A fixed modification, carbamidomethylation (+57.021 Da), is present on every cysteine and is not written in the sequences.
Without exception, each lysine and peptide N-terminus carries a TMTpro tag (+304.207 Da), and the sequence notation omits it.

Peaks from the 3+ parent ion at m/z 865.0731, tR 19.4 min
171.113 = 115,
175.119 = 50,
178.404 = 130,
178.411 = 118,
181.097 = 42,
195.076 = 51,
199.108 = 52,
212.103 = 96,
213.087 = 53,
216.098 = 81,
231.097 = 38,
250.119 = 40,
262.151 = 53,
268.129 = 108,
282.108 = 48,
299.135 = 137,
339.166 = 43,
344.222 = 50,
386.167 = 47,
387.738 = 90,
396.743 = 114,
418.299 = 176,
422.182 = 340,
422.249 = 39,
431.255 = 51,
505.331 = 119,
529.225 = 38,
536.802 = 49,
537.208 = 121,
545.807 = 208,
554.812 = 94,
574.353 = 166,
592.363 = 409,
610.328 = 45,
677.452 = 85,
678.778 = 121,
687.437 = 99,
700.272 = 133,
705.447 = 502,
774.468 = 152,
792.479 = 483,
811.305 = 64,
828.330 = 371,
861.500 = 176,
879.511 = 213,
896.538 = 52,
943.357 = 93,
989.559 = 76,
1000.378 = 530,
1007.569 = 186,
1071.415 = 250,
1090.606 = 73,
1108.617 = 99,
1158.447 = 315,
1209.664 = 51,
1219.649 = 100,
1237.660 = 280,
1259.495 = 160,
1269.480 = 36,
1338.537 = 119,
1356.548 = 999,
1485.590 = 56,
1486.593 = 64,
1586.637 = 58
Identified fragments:
175.119 y1
262.151 y2
422.182 y3
537.208 y4
700.272 y5
828.330 y6
943.357 y7
1000.378 y8
1071.415 y9
1158.447 y10
1259.495 y11
1356.548 y12
678.778 y12 2+
1485.590 y13
1586.637 y14
418.299 b1
505.331 b2
592.363 b3
705.447 b4
792.479 b5
879.511 b6
1007.569 b7
1108.617 b8
1237.660 b9
811.305 y6-NH3
1338.537 y12-H2O
574.353 b3-H2O
687.437 b4-H2O
774.468 b5-H2O
861.500 b6-H2O
989.559 b7-H2O
1090.606 b8-H2O
1219.649 b9-H2O
677.452 a4
1209.664 a9
171.113 int(PT-CO)
181.097 int(PT-H2O)
199.108 int(PT)
213.087 int(TE-H2O)
216.098 int(SQ)
231.097 int(TE)
529.225 int(PTSAGD)
1486.593 y13 isotope
Plausible peptides: {"LSSLSSQTEPTSAGDQYDCSR": "99%"}
Modifications: only the fixed ones
Molecular formula: C99[13C]7H170N28[15N]2O43S
Theoretical neutral mass: 2592.1934 Da
Matched intensity: 83%
Bonds covered: 20 of 20
From protein: Uncharacterized protein KIAA1671 (KIAA1671, Q9BY89)
Residues: 1572-1592
Taxon: Homo sapiens
Precursor neutral mass: 2592.197 Da
Residues whose order the peaks leave open: none

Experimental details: The origin of the sample is Homo sapiens. The proteins had been digested by trypsin. Instrument: Orbitrap Fusion Lumos, HCD.